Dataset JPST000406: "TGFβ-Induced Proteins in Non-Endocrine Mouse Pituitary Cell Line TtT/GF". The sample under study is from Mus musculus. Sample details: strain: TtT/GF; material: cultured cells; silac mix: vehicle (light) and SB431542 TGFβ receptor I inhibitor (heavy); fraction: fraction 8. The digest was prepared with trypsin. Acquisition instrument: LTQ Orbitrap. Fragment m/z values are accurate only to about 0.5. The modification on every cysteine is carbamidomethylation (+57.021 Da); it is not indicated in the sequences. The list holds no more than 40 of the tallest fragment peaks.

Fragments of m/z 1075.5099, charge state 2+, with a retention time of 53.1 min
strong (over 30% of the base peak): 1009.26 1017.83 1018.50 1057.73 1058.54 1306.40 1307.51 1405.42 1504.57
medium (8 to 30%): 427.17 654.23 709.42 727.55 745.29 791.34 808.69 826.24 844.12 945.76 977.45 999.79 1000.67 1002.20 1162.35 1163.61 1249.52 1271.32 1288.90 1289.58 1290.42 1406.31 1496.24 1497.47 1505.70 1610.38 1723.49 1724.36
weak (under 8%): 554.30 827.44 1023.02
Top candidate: DGSGSIEVVGSGQWHNINCK(+6)
Reliability: 0.99
Mods: a heavy SILAC label on K20 | Elemental formula: C83[13C]6H138N28O32S | Monoisotopic mass: 2148.9954 Da | Precursor error: +4.6 ppm | Bonds covered: 12 of 19
Peak assignments: [(427.17, "y3"), (654.23, "y5"), (745.29, "b8"), (791.34, "y6"), (826.24, "b9-H2O"), (827.44, "b9-H2O 13C"), (844.12, "b9"), (945.76, "y17++"), (977.45, "y7"), (1017.83, "y19++"), (1162.35, "y9"), (1249.52, "y10"), (1306.40, "y11"), (1307.51, "y11 13C"), (1405.42, "y12"), (1406.31, "y12 13C"), (1504.57, "y13"), (1505.70, "y13 13C"), (1610.38, "b16"), (1723.49, "b17"), (1724.36, "b17 13C")]